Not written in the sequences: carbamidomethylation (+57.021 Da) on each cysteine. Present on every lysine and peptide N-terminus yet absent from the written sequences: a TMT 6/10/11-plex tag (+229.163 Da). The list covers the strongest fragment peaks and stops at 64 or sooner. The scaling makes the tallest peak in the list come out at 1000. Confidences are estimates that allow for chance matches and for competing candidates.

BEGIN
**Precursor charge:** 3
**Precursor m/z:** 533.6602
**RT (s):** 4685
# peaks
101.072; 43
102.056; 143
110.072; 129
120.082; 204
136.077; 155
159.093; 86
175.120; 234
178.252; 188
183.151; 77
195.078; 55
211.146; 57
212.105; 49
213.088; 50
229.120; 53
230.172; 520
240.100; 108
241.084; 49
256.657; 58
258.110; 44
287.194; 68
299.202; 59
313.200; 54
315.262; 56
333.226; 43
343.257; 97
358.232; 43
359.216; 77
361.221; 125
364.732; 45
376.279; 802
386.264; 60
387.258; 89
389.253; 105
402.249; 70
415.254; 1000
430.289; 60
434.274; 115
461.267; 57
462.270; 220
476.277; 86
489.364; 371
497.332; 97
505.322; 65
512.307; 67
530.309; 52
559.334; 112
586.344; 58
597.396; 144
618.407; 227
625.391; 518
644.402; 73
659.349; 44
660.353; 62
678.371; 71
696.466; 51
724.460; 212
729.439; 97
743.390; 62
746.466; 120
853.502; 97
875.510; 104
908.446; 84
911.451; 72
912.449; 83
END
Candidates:
1. GQPLVEQEIK (high)
Mods: only the fixed ones | Precursor mass error: +8.9 ppm | Bond coverage: 9 of 9 | Source protein: Transcriptional regulator, GntR family (Dhaf_2570, B8FV88) | Location: 150-159 | Precursor neutral mass: 1597.959 Da | Order not shown by the fragments: none
Fragment annotation: 101.072 [Q immonium], 102.056 [E immonium], 183.151 [internal-PL-CO], 211.146 [internal-PL], 229.120 [internal-VE], 230.172 [intact tag], 240.100 [internal-EQ-H2O], 258.110 [internal-EQ], 287.194 [b1+], 364.732 [y4-H2O++], 376.279 [y1+], 387.258 [a2+], 415.254 [b2+], 489.364 [y2+], 512.307 [b3+], 597.396 [a4+], 618.407 [y3+], 625.391 [b4+], 696.466 [a5+], 724.460 [b5+], 729.439 [y4-NH3+], 746.466 [y4+], 853.502 [b6+], 875.510 [y5+]

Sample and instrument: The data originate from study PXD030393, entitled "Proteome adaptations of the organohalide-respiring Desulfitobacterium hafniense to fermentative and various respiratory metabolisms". The sample was sourced from Desulfitobacterium hafniense DCB-2. The sample: strain: DCB-2; material: cells; extract: OFF-Gel peptide fraction; fraction: 02. Digested with trypsin. Instrument: Orbitrap Fusion Lumos (fragmentation by HCD).